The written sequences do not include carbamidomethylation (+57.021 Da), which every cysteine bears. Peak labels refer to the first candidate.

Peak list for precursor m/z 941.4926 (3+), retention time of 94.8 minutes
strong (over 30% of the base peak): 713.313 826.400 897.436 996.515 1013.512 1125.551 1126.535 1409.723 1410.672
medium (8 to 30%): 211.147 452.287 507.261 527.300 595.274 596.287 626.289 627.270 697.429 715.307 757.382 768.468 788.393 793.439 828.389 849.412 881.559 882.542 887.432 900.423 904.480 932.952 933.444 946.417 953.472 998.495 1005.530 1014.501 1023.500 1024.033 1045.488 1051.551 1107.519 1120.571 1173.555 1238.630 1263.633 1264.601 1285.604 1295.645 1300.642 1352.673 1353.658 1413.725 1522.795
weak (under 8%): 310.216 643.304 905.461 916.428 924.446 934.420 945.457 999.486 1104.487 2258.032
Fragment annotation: y4+ = 626.289, y5+ = 713.313, y6+ = 826.400, y7+ = 897.436, y8+ = 996.515, y9+ = 1125.551, y10+ = 1238.630, y11+ = 1295.645, y12+ = 1352.673, y13+ = 1409.723, y14+ = 1522.795, b7+ = 697.429, b8+ = 768.468, b9+ = 881.559, b11++ = 527.300, b13+ = 1300.642, b14+ = 1413.725, y9-H2O+ = 1107.519, b19-NH3++ = 905.461, internal-PIV = 310.216, internal-PIVAA = 452.287
Candidate: STKPIVAAIN[Deamidated]GSCLGGGLEVAISCQYR
Conf.: 60%
Also possible: something unlisted [40%]
Measured neutral mass: 2821.456 Da

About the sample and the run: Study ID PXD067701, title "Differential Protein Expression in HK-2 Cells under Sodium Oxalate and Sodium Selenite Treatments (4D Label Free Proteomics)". Sample from Homo sapiens. Sample details: strain: HK-2; material: cells; treatment: sodium oxalate. Enzyme used for proteolysis: trypsin. The mass spectrometer used was Q Exactive, with HCD as the fragmentation method.